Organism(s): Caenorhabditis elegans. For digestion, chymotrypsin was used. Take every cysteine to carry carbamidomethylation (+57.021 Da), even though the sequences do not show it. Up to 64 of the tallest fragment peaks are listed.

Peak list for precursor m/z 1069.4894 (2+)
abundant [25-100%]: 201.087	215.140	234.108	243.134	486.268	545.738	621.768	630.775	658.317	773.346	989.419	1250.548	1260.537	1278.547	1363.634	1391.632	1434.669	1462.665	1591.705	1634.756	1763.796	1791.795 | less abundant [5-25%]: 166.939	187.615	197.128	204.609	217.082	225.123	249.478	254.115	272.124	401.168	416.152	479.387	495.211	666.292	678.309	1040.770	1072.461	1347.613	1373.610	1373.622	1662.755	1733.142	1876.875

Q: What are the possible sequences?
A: IRTDGDDSETSTIAEAEITN
Certainty: near certain

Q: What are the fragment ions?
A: 197.128 is int TI-H2O | 201.087 is int AE | 215.140 is int TI | 217.082 is y2-NH3 | 225.123 is int EI-H2O | 234.108 is y2 | 243.134 is int EI | 254.115 is int AEA-H2O | 272.124 is int AEA | 401.168 is int AEAE | 486.268 is b4 | 545.738 is b10(2+) | 630.775 is b12-H2O(2+) | 658.317 is b6 | 773.346 is b7 | 989.419 is b9 | 1072.461 is b10-H2O | 1250.548 is a12 | 1260.537 is b12-H2O | 1278.547 is b12 | 1347.613 is y13-H2O | 1363.634 is a13 | 1373.622 is b13-H2O | 1391.632 is b13 | 1434.669 is a14 | 1462.665 is b14 | 1591.705 is b15 | 1634.756 is a16 | 1662.755 is b16 | 1763.796 is a17 | 1791.795 is b17

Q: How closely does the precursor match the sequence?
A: Error in ppm: -0.8 (calculated m/z 1069.4902).